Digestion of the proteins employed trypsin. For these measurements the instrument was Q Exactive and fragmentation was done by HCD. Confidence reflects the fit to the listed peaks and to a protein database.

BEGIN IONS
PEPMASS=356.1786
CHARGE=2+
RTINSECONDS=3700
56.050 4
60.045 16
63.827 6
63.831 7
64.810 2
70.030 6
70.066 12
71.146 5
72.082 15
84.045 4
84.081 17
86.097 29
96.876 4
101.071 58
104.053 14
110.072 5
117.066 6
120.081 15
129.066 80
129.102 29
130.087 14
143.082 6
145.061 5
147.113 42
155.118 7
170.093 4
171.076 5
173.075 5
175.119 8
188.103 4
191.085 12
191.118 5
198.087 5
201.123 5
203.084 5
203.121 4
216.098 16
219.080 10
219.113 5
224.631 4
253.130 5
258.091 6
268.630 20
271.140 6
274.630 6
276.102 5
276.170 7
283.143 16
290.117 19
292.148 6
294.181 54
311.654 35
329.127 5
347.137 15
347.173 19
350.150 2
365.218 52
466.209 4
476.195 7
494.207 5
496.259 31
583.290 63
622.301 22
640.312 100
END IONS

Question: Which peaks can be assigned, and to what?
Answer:
- y1 +K, 147.113
- y2 +F, 294.181
- y3 +A, 365.218
- y4 +M, 496.259
- y5 +S, 583.290
- y5²⁺, 292.148
- y6 +G, 640.312
- b2 +AG, 129.066
- b3 +S, 216.098
- b4 +M, 347.137
- y1-H2O, 129.102
- y1-NH3, 130.087
- y2-H2O, 276.170
- y5-H2O²⁺, 283.143
- y6-H2O, 622.301
- y6-H2O²⁺, 311.654
- b3-H2O, 198.087
- b4-H2O, 329.127
- a2, 101.071
- a3, 188.103
- prec-H2O²⁺, 347.173
- int GS-CO, 117.066
- int GS, 145.061
- int SM-CO, 191.085
- int AF-CO, 191.118
- int MA, 203.084
- int SM, 219.080
- int AF, 219.113
- int GSM-H2O, 258.091
- int GSM, 276.102
- int SMA, 290.117
- int MAF, 350.150
- immonium S, 60.045
- immonium K-NH3, 84.081
- immonium M, 104.053
- immonium F, 120.081

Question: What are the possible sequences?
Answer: AGSMAFK
Match confidence: 99%
Could also be: none

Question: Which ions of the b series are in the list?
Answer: b2, b3 and b4.

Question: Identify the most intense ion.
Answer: Peak m/z 640.312 -> y6: the last 6 residues (GSMAFK), charge 1+.

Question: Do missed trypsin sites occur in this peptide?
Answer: There are none.

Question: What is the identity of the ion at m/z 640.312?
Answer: m/z 640.312 represents y6, namely the last 6 residues (GSMAFK), charge 1+.